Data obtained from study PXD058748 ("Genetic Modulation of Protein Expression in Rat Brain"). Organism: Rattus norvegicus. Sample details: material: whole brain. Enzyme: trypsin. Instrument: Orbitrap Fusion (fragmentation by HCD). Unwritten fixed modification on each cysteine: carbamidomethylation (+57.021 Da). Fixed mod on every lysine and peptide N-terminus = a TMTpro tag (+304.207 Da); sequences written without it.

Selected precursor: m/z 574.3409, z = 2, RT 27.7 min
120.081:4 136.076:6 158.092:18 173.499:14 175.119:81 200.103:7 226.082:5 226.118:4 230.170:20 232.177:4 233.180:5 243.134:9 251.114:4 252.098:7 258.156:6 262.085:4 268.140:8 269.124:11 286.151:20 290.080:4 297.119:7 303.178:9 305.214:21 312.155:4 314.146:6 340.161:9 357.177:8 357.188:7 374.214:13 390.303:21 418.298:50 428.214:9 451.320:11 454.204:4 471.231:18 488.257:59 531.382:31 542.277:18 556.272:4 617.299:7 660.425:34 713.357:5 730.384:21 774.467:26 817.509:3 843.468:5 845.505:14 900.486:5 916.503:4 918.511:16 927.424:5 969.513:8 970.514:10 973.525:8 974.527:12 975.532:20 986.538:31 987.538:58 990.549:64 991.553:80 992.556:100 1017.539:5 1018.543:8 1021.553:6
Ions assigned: y1 at 175.119, y2 at 303.178, y3 at 374.214, y4 at 488.257, y5 at 617.299, y6 at 730.384, b1 at 418.298, b2 at 531.382, b3 at 660.425, b4 at 774.467, b5 at 845.505, y1-NH3 at 158.092, y2-NH3 at 286.151, y3-NH3 at 357.188, y4-NH3 at 471.231, y6-NH3 at 713.357, a1 at 390.303, a5 at 817.509, internal-NAQ at 314.146, internal-LEN at 357.177, internal-LENA at 428.214, cleaved tag at 305.214
First choice: ILENAQR (0.99)
Mods: only the fixed ones
Formula: C43[13C]7H87N13[15N]2O15
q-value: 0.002
Residues whose order the peaks leave open: none